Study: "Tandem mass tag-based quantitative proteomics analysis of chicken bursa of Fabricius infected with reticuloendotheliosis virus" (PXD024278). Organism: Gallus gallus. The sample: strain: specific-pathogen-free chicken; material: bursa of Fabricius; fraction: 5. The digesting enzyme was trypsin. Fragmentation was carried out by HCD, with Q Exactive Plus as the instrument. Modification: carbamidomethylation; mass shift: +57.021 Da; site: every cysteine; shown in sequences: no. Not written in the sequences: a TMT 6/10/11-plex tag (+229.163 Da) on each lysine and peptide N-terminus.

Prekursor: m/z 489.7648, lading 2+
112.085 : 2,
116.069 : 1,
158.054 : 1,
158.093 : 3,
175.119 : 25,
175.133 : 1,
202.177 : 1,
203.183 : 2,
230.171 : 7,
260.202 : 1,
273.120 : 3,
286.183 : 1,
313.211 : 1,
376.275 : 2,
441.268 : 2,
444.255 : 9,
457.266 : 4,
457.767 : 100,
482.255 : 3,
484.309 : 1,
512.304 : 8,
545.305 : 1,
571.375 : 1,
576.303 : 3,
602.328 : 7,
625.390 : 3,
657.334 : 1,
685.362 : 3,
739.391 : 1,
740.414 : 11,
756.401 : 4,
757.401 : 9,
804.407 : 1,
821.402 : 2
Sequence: M[Oxidation]GAAIDR
Confidence in the match: 0.99
Modified residues: oxidation on M1
Calculated monoisotopic mass: 977.5167 Da
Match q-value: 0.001
Neutral mass: 977.515 Da
Stretches of unproven order: I5-D6
Interpreted peaks:
457.767	prec-CH4SO(2+)
175.119	y1
740.414	b6-CH4SO
512.304	b4-CH4SO
230.171	intact tag
602.328	y6
625.390	b5-CH4SO
273.120	y2-NH3
158.093	y1-NH3
576.303	b4
441.268	b3-CH4SO
545.305	y5
804.407	b6